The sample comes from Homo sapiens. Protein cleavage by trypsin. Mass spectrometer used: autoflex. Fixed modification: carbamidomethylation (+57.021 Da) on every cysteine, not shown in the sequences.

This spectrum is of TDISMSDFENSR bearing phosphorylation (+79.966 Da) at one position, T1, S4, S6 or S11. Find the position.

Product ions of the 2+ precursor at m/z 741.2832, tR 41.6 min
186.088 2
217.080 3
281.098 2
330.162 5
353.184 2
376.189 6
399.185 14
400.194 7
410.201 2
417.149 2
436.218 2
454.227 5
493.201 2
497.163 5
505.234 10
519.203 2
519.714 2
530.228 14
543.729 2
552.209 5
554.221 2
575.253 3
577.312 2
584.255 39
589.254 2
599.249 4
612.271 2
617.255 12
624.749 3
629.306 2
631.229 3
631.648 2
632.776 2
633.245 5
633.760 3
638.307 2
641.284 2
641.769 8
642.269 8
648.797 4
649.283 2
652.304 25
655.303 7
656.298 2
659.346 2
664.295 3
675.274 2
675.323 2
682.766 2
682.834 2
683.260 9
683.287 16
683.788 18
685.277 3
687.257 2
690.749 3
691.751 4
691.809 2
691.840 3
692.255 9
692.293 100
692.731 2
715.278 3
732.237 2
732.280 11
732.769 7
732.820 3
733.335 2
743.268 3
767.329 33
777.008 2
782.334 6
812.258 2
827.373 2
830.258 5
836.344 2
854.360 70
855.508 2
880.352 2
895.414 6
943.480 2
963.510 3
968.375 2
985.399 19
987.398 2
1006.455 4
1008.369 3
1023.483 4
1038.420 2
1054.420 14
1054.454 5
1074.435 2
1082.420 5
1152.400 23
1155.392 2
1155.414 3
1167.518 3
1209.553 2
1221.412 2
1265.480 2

Site assignment: S4 (TDIS[+79.9663]MSDFENSR). Ion(s) b4 at 497.163, y7 at 854.360 and y8 at 985.399: match for S4, no match for S6. Take b3 at 330.162, y10²⁺ at 633.245 and y9 at 1152.400: this evidence fits S4 and not T1. Agreement with y5 at 652.304, y6 at 767.329 and y7 at 854.360 is found for S4 but not for S11.

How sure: high
Matched peaks:
376.189 y3
505.234 y4
652.304 y5
767.329 y6
854.360 y7
985.399 y8
493.201 y8²⁺
1152.400 y9
1265.480 y10
633.245 y10²⁺
690.749 y11²⁺
217.080 b2
330.162 b3
497.163 b4
830.258 b7
836.344 y7-H2O
968.375 y8-NH3
1054.420 y9-H3PO4
1167.518 y10-H3PO4
584.255 y10-H3PO4²⁺
641.769 y11-H3PO4²⁺
399.185 b4-H3PO4
530.228 b5-H3PO4
617.255 b6-H3PO4
812.258 b7-H2O
692.293 precursor-H3PO4²⁺
732.280 precursor-H2O²⁺
732.769 precursor-NH3²⁺
642.269 y11-H3PO4²⁺ M+1